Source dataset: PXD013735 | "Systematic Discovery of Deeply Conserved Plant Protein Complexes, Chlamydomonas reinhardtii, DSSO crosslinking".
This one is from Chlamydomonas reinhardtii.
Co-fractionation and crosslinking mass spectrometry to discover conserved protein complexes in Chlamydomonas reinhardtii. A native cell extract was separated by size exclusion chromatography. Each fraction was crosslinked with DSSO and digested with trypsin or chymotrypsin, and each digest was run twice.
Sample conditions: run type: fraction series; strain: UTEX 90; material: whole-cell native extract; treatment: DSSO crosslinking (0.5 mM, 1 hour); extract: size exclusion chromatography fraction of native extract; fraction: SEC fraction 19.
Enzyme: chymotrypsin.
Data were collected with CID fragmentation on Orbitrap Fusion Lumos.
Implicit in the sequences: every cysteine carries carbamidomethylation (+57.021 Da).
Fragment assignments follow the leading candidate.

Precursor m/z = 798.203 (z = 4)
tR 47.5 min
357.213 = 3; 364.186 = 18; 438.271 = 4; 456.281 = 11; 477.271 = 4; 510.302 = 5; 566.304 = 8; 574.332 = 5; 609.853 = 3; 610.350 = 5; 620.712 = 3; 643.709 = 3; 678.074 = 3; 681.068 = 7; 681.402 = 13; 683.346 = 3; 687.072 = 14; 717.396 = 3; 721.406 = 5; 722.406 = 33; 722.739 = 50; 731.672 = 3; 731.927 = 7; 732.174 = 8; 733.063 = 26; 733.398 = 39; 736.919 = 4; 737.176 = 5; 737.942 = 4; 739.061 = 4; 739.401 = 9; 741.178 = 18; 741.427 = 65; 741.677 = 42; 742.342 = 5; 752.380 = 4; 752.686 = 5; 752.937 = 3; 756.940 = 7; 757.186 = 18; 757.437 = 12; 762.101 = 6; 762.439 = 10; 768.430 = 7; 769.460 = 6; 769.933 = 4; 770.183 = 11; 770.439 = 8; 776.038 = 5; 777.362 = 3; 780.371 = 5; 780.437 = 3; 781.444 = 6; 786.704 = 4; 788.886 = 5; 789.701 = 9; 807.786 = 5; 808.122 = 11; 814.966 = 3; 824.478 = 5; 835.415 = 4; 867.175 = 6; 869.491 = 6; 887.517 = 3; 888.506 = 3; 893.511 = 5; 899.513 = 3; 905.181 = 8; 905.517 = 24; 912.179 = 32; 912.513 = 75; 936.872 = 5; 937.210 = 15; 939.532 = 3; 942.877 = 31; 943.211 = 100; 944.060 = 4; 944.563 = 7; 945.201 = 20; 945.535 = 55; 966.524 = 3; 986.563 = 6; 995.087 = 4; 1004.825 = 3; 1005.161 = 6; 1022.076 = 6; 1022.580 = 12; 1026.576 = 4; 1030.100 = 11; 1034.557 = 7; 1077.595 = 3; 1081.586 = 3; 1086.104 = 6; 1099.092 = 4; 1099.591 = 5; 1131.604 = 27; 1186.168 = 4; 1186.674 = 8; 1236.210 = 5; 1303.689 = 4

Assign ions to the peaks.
{"364.186": "y3 +PTF", "477.271": "y4 +I", "835.415": "y7 +DKD", "1034.557": "y9 +AK", "1131.604": "y10 +P", "566.304": "y10^2+", "1303.689": "y12 +TA", "814.966": "y15^2+ +VLI", "986.563": "y19^2+", "1022.076": "y20^2+ +A", "1086.104": "y21^2+ +Q", "762.101": "y22^3+ +I", "807.786": "y23^3+ +H", "869.491": "y25^3+ +GK", "912.179": "y27^3+ +GA", "945.201": "y28^3+ +V", "741.178": "y29^4+ +K", "769.933": "y30^4+ +D", "357.213": "b3 +IDK", "456.281": "b4 +V", "769.460": "b8", "510.302": "b10^2+ +HI", "574.332": "b11^2+ +Q", "609.853": "b12^2+ +A", "717.396": "b15^2+ +GAS", "781.444": "b16^2+ +K", "887.517": "b18^2+ +VL", "944.060": "b19^2+ +I", "1030.100": "b21^2+ +TA", "687.072": "b21^3+", "905.181": "b27^3+", "942.877": "b28^3+ +I", "1077.595": "y21-NH3^2+", "438.271": "b4-H2O", "888.506": "b9-H2O", "610.350": "b12^2+ 13C", "762.439": "y22^3+ 13C", "770.183": "y30^4+ 13C", "770.439": "y30^4+ 13C2", "808.122": "y23^3+ 13C", "905.517": "b27^3+ 13C", "912.513": "y27^3+ 13C", "943.211": "b28^3+ 13C", "944.563": "b19^2+ 13C", "945.535": "y28^3+ 13C", "1022.580": "y20^2+ 13C"}

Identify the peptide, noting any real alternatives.
1) IDKVGAGKHIQAGASKVLITAPAKDKDIPTF - 99%